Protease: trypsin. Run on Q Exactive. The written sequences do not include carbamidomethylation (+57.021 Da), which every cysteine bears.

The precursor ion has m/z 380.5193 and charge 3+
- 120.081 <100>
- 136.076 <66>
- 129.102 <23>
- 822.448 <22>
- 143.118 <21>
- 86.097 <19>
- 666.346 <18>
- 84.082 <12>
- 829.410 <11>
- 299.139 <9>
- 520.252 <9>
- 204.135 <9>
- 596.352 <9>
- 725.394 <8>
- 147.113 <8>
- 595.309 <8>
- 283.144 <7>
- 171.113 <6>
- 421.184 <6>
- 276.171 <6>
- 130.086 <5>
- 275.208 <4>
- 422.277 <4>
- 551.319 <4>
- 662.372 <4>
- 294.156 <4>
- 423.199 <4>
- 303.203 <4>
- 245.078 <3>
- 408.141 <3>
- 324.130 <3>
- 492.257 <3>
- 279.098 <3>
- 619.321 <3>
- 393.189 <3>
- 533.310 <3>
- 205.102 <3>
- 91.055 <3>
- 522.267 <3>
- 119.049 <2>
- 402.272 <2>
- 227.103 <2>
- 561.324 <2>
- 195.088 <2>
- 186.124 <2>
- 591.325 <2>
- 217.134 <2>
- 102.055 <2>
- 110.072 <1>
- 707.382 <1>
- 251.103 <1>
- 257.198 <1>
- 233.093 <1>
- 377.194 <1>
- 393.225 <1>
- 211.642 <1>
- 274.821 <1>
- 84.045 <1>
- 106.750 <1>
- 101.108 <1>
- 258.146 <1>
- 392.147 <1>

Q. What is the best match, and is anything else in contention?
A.
* FYYDEFKK | 0.99

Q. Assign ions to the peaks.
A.
  84.045 immonium E-H2O
  84.082 immonium K-NH3
  101.108 immonium K
  102.055 immonium E
  120.081 immonium F
  129.102 y(1)-H2O
  130.086 y(1)-NH3
  136.076 immonium Y
  147.113 y(1)
  211.642 y(3)++
  245.078 internal-DE
  251.103 internal-YD-CO
  257.198 y(2)-H2O
  275.208 y(2)
  276.171 internal-FK
  279.098 internal-YD
  283.144 a(2)
  392.147 internal-DEF
  408.141 internal-YDE
  422.277 y(3)
  533.310 y(4)-H2O
  551.319 y(4)
  666.346 y(5)
  829.410 y(6)
Probably co-isolated: GLFPEGHVVGK/3 at m/z 380.55, with b(2) 171.113, y(2) 204.135, y(3) 303.203, y(4) 402.272, y(6) 596.352, y(7) 725.394, y(8) 822.448